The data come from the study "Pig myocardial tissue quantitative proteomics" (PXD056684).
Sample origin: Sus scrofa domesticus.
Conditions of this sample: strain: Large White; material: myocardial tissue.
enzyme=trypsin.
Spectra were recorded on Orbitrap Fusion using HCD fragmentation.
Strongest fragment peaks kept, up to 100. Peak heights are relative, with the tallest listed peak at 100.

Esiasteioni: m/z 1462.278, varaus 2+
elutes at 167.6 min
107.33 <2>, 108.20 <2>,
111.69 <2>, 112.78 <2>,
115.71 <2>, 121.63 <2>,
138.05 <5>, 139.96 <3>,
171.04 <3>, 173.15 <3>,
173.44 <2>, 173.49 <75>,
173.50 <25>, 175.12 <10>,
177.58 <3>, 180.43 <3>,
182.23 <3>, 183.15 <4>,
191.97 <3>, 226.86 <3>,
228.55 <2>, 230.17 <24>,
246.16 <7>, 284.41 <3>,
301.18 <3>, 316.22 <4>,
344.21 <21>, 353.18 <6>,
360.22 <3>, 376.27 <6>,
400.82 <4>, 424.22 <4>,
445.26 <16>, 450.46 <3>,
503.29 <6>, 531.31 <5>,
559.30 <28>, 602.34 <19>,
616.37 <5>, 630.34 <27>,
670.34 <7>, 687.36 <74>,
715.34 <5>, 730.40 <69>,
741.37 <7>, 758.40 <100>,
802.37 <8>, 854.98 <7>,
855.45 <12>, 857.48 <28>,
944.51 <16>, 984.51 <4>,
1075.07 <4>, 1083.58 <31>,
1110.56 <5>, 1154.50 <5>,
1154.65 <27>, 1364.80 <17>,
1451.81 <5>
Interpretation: (tmt)-NTNAGAPPGTAYQSPLPLSPGSLSAVAR (confidence 0.99)
Share of listed intensity explained: 74%
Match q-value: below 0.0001
Observed mass: 2922.541 Da
Peak labels: 175.12 is y1, 230.17 is cleaved tag, 246.16 is y2, 316.22 is a1, 344.21 is b1, 353.18 is internal PPGT, 424.22 is internal PPGTA, 445.26 is b2, 503.29 is y5, 531.31 is a3, 559.30 is b3, 602.34 is a4, 616.37 is y6, 630.34 is b4, 670.34 is b5-NH3, 687.36 is b5, 730.40 is a6, 741.37 is b6-NH3, 758.40 is b6, 855.45 is b7, 857.48 is y9, 944.51 is y10, 1075.07 is y22-NH3^2, 1083.58 is y22^2, 1110.56 is b10, 1154.65 is y12, 1364.80 is y14, 1451.81 is y15